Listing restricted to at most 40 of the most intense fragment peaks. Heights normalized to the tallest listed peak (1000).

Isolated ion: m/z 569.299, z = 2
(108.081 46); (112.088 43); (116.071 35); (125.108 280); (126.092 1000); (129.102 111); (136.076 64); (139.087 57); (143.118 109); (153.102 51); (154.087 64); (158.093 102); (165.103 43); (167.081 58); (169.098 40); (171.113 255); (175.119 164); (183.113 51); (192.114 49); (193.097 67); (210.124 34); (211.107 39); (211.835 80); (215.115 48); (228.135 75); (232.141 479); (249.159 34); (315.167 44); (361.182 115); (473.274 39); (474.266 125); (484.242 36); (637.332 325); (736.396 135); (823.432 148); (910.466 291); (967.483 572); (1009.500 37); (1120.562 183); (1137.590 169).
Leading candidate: [+42.0106]-KGSSVYIEGR
Match probability: 0.90
Modified residues: acetylation on the N-terminus | Species: Cupriavidus necator
Fragment ions: 112.088 is Imm-R-NH3 | 136.076 is Imm-Y | 143.118 is a1 | 158.093 is y1-NH3 | 171.113 is b1 | 175.119 is y1 | 210.124 is b2-H2O | 211.107 is b2-NH3 | 215.115 is y2-NH3 | 228.135 is b2 | 232.141 is y2 | 315.167 is b3 | 361.182 is y3 | 474.266 is y4 | 484.242 is y9^2+ | 637.332 is y5 | 736.396 is y6 | 823.432 is y7 | 910.466 is y8 | 967.483 is y9 | 1137.590 is parent

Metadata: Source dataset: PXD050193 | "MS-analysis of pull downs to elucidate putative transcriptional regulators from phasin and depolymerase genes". Sample: Cupriavidus necator H16. Experimental condition: strain: Re2058/pCB113 (derived from H16); material: promoter pull-down eluate from crude protein extract; medium: mineral salts medium with canola oil and urea; treatment: promoter DNA pull-down. Protease: trypsin. The measurements were made on Q Exactive HF. Where isotope peaks gave a fragment's charge, it was converted to its singly charged m/z.